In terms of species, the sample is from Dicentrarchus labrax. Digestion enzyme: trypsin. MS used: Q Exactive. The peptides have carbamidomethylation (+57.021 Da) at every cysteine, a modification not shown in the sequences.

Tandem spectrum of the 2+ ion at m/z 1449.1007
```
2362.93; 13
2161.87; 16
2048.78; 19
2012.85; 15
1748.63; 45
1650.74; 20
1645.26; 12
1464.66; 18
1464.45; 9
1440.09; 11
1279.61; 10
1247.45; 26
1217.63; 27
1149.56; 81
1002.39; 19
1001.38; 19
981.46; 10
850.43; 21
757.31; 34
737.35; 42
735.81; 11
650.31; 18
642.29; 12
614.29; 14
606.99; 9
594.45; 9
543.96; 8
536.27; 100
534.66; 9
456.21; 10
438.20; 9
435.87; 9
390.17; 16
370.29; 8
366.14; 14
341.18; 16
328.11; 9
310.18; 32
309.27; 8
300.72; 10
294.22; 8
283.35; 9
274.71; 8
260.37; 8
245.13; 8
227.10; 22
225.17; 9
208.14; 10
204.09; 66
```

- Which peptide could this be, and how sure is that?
  KPDDWDEDMDGEWEPAMISNPEYK
Chance of being right: 0.99

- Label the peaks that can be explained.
  y4: 536.27
y10: 1149.56
b14: 1748.63
y6: 737.35
b6: 757.31
y2: 310.18
b10: 1247.45
int(EP): 227.10
y7: 850.43
y14: 1650.74
b8 13C: 1002.39
b8: 1001.38
y5: 650.31
y12: 1464.66
b3: 341.18
int(PEY): 390.17
a5: 614.29
b5: 642.29
parent-18(2+): 1440.09
b2-18: 208.14
y8: 981.46
b4: 456.21
int(PDD): 328.11
b4-18: 438.20
int(MI): 245.13

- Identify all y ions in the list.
  y2, y4, y5, y6, y7, y8, y10, y12 and y14.